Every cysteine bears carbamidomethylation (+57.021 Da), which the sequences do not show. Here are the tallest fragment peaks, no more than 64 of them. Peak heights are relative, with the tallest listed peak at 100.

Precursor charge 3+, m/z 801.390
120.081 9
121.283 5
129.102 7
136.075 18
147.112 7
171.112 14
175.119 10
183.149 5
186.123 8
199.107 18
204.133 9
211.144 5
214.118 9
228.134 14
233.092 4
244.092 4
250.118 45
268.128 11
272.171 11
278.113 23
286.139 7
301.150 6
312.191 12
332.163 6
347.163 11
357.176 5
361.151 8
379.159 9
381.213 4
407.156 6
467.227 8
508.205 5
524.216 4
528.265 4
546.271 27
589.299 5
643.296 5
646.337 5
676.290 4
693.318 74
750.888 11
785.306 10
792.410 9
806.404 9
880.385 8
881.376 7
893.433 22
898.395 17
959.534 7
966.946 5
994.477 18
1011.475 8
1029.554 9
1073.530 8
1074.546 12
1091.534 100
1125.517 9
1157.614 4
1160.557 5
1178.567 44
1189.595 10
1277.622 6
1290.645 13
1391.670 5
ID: NYTYQDIINVSPTSLPEYER (confidence 0.99)
Monoisotopic mass: 2401.1438 Da
Bond coverage: 14 of 19
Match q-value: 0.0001
Observed mass: 2401.148 Da
Residues the ladder does not order: N1-Y2, Y4-D6, P16-E17, Y18-E19
Peak identities: 136.08 = Y immonium | 175.12 = y1 | 183.15 = internal-LP-CO | 186.12 = internal-NV-CO | 211.14 = internal-LP | 214.12 = internal-NV | 228.13 = internal-IN | 244.09 = internal-QD | 250.12 = a2 | 268.13 = internal-SPT-H2O | 278.11 = b2 | 286.14 = internal-SPT | 301.15 = internal-NVS | 347.16 = y5^2 | 357.18 = internal-QDI | 361.15 = b3-H2O | 379.16 = b3 | 407.16 = internal-YQD | 467.23 = y3 | 508.21 = internal-TYQD | 524.22 = b4-H2O | 546.27 = y9^2 | 676.29 = y5-NH3 | 693.32 = y5 | 785.31 = b6 | 806.40 = y6 | 880.39 = b7-H2O | 881.38 = b7-NH3 | 893.43 = y7 | 898.40 = b7 | 994.48 = y8 | 1011.48 = b8 | 1073.53 = y9-H2O | 1091.53 = y9 | 1125.52 = b9 | 1160.56 = y10-H2O | 1178.57 = y10 | 1277.62 = y11 | 1391.67 = y12
Likely co-fragmented peptide: TPLTDNSIIEEALGK (2+, m/z 800.93): 147.11 = y1 | 199.11 = b2 | 204.13 = y2 | 312.19 = b3 | 528.27 = b5 | 646.34 = y6 | 959.53 = y9

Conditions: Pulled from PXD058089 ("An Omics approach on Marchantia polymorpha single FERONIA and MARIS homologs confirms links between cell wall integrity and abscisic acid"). Sampled organism(s): Marchantia polymorpha. The sample: run type: fraction series; material: thallus with rhizoids; pooled conditions: Tak-1, Tak-2, Mpfer-1, Mpmri-1; extract: strong cation exchange fractionation; fraction: SCX fraction 5. Digestion protease: trypsin. The measurements used Q Exactive Plus as the mass spectrometer and HCD for fragmentation.